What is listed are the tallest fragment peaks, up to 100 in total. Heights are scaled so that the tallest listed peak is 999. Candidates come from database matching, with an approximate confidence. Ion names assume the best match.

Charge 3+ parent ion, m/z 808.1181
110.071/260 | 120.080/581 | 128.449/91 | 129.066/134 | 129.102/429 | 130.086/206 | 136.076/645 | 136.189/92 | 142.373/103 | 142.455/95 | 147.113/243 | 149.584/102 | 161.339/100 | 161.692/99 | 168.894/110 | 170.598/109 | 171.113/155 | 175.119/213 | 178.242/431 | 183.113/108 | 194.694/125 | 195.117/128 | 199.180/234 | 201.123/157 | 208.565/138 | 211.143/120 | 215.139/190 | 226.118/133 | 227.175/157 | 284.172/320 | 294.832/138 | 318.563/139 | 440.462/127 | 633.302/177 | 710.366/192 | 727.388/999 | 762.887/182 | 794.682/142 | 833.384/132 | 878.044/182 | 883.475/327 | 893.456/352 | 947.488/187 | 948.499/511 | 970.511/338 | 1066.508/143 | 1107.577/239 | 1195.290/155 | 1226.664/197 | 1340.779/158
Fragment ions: 175.119 -> y1 | 199.180 -> a2 | 227.175 -> b2 | 710.366 -> b7-H2O | 727.388 -> y6 | 883.475 -> y8 | 970.511 -> y9 | 1226.664 -> b12
Leading candidate: ILEDVSADKIAALISGVPTPWAR
Reliability: 0.90
Mods: none
Chemical formula: C110H180N28O33
Intensity explained: 24%
Bonds covered: 6 of 22
Source protein: Uncharacterized protein (CUB97_09340, A0A2M8MB08)
Residues: 39-61
Residues whose order the peaks leave open: E3-A12, G16-V17, P18-A22

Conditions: The sample is from Prevotella intermedia ATCC 25611 = DSM 20706. Sample details: strain: ATCC 25611; medium: brain-heart infusion and tryptic soy broth with hemin, vitamin K and cysteine; time: 24 h growth. Protease used: trypsin. Tandem mass spectra were obtained on Orbitrap Fusion Lumos.